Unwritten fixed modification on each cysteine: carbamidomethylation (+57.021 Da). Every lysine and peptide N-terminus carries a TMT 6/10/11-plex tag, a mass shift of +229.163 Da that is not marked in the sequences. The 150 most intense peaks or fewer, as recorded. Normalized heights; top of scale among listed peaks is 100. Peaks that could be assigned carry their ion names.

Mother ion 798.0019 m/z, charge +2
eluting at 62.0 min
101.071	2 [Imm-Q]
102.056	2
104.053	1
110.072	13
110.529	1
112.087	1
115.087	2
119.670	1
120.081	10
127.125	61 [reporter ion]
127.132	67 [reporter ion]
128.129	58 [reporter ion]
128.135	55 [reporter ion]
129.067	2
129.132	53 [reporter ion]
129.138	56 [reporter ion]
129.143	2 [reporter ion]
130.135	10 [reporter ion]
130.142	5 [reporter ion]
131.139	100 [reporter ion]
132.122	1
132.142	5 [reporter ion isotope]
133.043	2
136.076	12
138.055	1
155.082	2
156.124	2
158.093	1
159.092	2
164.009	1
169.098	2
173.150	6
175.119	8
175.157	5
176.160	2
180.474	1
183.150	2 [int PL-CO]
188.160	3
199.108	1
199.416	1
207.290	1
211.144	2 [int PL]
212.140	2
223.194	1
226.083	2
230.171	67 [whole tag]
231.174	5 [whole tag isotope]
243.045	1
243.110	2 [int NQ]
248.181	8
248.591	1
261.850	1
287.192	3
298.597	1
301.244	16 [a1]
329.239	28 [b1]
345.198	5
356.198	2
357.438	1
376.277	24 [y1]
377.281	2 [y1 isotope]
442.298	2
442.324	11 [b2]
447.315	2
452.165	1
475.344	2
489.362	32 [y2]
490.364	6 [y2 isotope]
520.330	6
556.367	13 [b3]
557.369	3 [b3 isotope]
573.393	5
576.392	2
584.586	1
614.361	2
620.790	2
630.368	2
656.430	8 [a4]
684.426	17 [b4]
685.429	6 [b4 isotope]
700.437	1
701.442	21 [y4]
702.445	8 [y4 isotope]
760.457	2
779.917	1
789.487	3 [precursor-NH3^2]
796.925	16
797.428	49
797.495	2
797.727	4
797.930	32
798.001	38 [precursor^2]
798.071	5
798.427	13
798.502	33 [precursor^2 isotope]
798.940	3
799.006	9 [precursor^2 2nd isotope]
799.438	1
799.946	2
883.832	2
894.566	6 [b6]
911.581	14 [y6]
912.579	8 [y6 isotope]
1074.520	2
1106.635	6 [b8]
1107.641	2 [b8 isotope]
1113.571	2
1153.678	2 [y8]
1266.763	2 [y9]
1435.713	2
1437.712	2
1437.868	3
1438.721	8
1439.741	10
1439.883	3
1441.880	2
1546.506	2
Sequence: VINQPLPDLK [0.99]
Modified residues: only the fixed ones | Calculated monoisotopic mass: 1593.9860 Da | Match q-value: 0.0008 | Order taken from the database: P5-L6, P7-D8

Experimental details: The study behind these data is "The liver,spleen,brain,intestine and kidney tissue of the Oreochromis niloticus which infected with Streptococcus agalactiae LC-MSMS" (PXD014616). The sample was obtained from Oreochromis niloticus niloticus. The sample: fraction: 5. enzyme=trypsin. Acquisition details: instrument Q Exactive, fragmentation HCD.